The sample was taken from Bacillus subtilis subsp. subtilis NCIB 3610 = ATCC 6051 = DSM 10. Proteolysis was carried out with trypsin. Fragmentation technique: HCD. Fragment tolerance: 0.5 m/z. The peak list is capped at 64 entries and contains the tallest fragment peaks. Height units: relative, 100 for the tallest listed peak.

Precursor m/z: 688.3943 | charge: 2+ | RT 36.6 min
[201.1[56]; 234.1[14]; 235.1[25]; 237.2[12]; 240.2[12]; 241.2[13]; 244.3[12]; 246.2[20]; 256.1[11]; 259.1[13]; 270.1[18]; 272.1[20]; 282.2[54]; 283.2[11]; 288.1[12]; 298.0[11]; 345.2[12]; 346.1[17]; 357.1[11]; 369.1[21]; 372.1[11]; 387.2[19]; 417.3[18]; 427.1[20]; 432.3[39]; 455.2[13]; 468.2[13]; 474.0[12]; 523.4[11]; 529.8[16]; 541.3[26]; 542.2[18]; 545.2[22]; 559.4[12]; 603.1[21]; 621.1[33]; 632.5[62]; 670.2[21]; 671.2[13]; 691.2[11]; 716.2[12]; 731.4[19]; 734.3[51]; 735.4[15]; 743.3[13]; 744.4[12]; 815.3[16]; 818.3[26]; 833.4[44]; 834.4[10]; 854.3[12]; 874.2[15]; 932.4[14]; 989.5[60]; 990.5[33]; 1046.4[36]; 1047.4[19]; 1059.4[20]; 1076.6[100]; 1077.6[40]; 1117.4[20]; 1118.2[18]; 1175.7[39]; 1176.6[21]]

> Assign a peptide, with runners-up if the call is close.
VTVSGNSVSLSVVK
Certainty: almost certain, 99%

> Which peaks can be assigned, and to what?
* 201.1 = b2
* 246.2 = y2
* 272.1 = a3
* 282.2 = b3-H2O
* 345.2 = y3
* 369.1 = b4-H2O
* 387.2 = b4
* 432.3 = y4
* 541.3 = b6-NH3
* 545.2 = y5
* 632.5 = y6
* 731.4 = y7
* 818.3 = y8
* 932.4 = y9
* 989.5 = y10
* 990.5 = y10 isotope
* 1076.6 = y11
* 1077.6 = y11 isotope
* 1175.7 = y12
* 1176.6 = y12 isotope

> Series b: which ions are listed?
b2 and b4.

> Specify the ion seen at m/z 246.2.
m/z 246.2 is due to y2, that is, the last 2 residues (VK), charge 1+.